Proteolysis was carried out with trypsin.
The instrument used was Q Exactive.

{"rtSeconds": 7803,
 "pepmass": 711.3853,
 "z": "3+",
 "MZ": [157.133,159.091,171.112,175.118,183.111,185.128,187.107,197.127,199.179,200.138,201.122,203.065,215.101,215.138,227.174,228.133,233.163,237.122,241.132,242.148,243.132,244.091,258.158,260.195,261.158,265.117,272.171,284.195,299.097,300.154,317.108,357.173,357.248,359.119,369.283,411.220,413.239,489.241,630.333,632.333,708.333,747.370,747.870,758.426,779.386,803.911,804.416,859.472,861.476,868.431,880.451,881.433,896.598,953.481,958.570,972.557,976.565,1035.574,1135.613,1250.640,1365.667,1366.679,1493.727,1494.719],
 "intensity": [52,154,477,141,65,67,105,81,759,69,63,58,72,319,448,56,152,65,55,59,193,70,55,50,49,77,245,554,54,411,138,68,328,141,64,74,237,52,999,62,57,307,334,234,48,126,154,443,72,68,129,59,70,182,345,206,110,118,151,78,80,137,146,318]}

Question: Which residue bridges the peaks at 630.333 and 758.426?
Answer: Subtraction gives 128.093, which matches the residue mass of lysine (K) (128.095).

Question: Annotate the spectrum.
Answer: 175.118 [y1 +R], 272.171 [y2 +P], 630.333 [y5 +PFN], 758.426 [y6 +K], 859.472 [y7 +T], 972.557 [y8 +L], 1135.613 [y9 +Y], 1250.640 [y10 +D], 1365.667 [y11 +D], 1493.727 [y13 +GA], 747.370 [y13++], 803.911 [y14++ +I], 868.431 [y15++ +E], 953.481 [y17++ +GL], 227.174 [b2 +IL], 284.195 [b3 +G], 199.179 [a2], 171.112 [int LG], 197.127 [int LT-H2O], 215.138 [int LT], 242.148 [int IGA], 243.132 [int LE], 244.091 [int GAD], 300.154 [int GLE], 357.173 [int IGAD], 359.119 [int GADD], 413.239 [int LGLE], 747.870 [y13++ iso1], 804.416 [y14++ iso1]

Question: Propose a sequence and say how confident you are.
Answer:
#1 ILGLEIGADDYLTKPFNPR 0.99

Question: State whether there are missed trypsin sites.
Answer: No.

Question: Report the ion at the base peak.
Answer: The ion y5 accounts for m/z 630.333: the last 5 residues (PFNPR), charge 1+.

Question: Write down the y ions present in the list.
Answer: y1, y2, y5, y6, y7, y8, y9, y10, y11, y13, y14, y15 and y17.

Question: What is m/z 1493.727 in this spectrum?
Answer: m/z 1493.727 is assigned as y13, that is, the last 13 residues (GADDYLTKPFNPR), charge 1+.